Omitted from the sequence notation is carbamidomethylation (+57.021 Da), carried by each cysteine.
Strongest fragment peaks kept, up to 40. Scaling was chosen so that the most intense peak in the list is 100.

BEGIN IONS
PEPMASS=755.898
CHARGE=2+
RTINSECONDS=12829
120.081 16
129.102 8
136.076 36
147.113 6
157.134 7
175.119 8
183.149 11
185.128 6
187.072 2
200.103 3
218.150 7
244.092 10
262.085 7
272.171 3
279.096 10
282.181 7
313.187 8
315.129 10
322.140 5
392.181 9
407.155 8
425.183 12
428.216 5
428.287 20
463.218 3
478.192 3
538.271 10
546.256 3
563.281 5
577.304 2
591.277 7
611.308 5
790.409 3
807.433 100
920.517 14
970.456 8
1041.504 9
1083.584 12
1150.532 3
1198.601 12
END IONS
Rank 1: IAQDYIPVSTTFR (firm)
Formula: C69H107N17O21
Monoisotopic mass: 1509.7827 Da
Intensity explained: 70%
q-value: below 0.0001
From protein: Uncharacterized protein (TRIADDRAFT_4136, B3SCK9)
Residues: 315-327
Neutral mass: 1509.781 Da
Stretches of unproven order: I1-A2, P7-V8, S9-F12
Annotated peaks: y(1) +R = 175.119; y(5) = 611.308; y(7) +PV = 807.433; y(8) +I = 920.517; y(9) +Y = 1083.584; y(10) +D = 1198.601; b(2) +IA = 185.128; b(3) +Q = 313.187; b(4) +D = 428.216; b(5) +Y = 591.277; y(7)-NH3 = 790.409; a(2) = 157.134; a(5) = 563.281; internal-AQ = 200.103; internal-QD = 244.092; internal-DY = 279.096; internal-AQD = 315.129; internal-DYI = 392.181; internal-QDY = 407.155; internal-AQDY = 478.192; immonium F = 120.081; immonium Y = 136.076

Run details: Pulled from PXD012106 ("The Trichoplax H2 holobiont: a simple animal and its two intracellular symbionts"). Derived from Trichoplax sp. H2. Sample details: material: whole animals. Enzymatic digestion was performed using trypsin. Spectra were acquired by HCD fragmentation; the instrument was Q Exactive.